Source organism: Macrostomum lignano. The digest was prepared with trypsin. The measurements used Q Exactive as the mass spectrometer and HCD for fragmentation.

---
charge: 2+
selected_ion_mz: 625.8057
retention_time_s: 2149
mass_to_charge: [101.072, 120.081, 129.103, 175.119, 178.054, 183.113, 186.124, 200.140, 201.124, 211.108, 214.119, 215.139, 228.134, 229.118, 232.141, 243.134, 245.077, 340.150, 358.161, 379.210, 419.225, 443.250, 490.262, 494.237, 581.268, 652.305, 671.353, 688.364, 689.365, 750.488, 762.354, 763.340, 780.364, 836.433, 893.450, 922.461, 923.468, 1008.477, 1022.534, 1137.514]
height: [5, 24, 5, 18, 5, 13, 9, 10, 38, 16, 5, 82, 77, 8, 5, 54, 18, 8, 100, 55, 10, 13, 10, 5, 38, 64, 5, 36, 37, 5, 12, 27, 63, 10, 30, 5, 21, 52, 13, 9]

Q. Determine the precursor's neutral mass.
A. Take the m/z, subtract 1.00728, multiply what remains by 2, and you get 1249.597 Da.

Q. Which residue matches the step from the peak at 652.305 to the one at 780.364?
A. The residue matching the gap of 128.059 is glutamine (Q), residue mass 128.059.

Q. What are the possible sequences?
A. LEDIQASDFGR 99%

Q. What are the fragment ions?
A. 358.16: b3 | 215.14: a2 | 652.31: y6 | 780.36: y7 | 379.21: y3 | 243.13: b2 | 1008.48: y9 | 201.12: DI-28 internal | 581.27: y5 | 893.45: y8 | 763.34: y7-17 | 120.08: imm(F) | 175.12: y1 | 245.08: ED internal | 762.35: y7-18 | 1137.51: y10 | 229.12: DI internal | 340.15: b3-18 | 101.07: imm(Q) | 232.14: y2 | 494.24: y4
Likely also present: INVSFPTAGSQK, charge 2, m/z 624.83; its peaks: 228.13: b2 | 419.23: y4 | 490.26: y5 | 688.36: y7 | 922.46: y9